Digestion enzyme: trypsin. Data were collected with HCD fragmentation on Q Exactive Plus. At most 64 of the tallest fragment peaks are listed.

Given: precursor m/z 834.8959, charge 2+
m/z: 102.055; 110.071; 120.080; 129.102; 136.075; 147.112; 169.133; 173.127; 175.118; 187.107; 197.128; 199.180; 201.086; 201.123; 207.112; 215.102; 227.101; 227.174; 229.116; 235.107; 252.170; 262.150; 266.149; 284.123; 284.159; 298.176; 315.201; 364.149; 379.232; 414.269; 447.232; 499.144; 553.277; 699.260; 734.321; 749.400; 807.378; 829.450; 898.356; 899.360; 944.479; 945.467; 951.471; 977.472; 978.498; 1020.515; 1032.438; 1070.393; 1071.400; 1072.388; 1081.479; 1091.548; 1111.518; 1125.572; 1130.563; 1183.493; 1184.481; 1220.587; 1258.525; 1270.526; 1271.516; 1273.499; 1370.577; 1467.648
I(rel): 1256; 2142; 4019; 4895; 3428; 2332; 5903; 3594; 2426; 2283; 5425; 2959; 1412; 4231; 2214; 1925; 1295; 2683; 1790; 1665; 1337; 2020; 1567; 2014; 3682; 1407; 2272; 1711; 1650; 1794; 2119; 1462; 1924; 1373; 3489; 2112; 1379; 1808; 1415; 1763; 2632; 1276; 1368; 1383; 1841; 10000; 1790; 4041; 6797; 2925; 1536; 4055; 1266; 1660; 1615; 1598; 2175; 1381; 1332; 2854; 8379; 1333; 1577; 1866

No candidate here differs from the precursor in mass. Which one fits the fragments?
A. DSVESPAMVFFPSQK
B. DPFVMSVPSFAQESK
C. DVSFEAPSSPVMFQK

C, DVSFEAPSSPVMFQK. The matched b and y ions number 1 for A, 1 for B and 7 for C.

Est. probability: 99%
Fragment matches: 102.06 is E immonium; 120.08 is F immonium; 129.10 is y1-H2O; 147.11 is y1; 187.11 is a2; 215.10 is b2; 284.12 is b3-H2O; 553.28 is y4; 749.40 is y6; 1020.52 is y9; 1091.55 is y10; 1220.59 is y11